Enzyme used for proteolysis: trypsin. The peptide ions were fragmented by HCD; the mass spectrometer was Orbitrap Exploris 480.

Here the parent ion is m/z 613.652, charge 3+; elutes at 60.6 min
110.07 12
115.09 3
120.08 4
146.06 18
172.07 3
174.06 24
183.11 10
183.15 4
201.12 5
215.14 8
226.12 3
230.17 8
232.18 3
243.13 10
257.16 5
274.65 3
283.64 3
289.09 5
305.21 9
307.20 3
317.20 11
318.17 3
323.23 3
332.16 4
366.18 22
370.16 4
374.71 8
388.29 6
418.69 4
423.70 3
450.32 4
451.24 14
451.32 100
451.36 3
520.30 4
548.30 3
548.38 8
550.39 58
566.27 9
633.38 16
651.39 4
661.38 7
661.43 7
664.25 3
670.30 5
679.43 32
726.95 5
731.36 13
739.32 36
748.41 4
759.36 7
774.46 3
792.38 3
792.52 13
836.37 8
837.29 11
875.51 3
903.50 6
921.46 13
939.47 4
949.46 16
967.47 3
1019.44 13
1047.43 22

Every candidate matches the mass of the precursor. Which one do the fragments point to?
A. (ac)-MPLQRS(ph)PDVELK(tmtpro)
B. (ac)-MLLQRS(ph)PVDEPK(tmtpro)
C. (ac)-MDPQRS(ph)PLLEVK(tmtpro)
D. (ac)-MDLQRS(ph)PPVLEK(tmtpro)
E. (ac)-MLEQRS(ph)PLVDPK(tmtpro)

C
Ion matches (b and y): 4 for A, 3 for B, 9 for C, 5 for D and 3 for E.

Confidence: 0.99
Interpreted peaks: 451.32: y1+ | 550.39: y2+ | 739.32: b6-H3PO4+ | 679.43: y3+ | 174.06: b1+ | 1047.43: b8+ | 146.06: a1+ | 949.46: b8-H3PO4+ | 792.52: y4+ | 1019.44: a8+ | 837.29: b6+ | 243.13: internal LE | 305.21: intact tag | 215.14: internal LE-CO | 836.37: b7-H3PO4+ | 759.36: internal PQRS(ph)PL | 661.43: y3-H2O+ | 670.30: b5+ | 289.09: b2+ | 726.95: y10-H3PO4++ | 418.69: b7-H3PO4++ | 370.16: b6-H3PO4++ | 226.12: internal PQ